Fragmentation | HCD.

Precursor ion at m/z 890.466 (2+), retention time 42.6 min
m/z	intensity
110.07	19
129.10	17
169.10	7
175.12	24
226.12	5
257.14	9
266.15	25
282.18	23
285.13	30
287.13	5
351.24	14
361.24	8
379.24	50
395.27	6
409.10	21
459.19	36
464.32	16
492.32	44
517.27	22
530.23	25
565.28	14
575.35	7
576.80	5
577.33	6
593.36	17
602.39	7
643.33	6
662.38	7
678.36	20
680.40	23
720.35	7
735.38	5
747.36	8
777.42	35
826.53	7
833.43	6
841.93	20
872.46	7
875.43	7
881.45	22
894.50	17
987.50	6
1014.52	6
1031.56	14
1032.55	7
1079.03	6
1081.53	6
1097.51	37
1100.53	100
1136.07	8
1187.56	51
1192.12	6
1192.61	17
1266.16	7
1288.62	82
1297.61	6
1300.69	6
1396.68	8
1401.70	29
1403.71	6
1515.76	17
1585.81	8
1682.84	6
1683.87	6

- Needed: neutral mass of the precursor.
  That works out to 1778.917 Da: (m/z − 1.00728) × 2.

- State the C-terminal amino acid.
  Residue: arginine (R).

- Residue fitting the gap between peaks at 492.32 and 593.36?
  The gap comes to 101.04. The residue that fits is threonine (T), residue mass 101.05.

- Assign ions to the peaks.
  internal-PA 169.10, y1 175.12, internal-PQ 226.12, b3 266.15, internal-PAL 282.18, y2-NH3 287.13, a4 351.24, b4 379.24, internal-PALL 395.27, a5 464.32, b5 492.32, y5 517.27, b6-H2O 575.35, b6 593.36, b7-H2O 662.38, b7 680.40, y7 747.36, y16-NH3^2+ 833.43, y16^2+ 841.93, y8 875.43, prec-H2O^2+ 881.45, y10 1100.53, y11 1187.56, y12 1288.62, y13 1401.70, y15 1585.81

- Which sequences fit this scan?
  PPALLTSPQQTEAAAER
ID confidence: 99%

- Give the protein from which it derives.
  Ceramide kinase-like protein (CERKL, Q49MI3), residues 29 to 45.

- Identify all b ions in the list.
  b3, b4, b5, b6 and b7.

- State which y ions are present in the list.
  y1, y5, y7, y8, y10, y11, y12, y13, y15 and y16.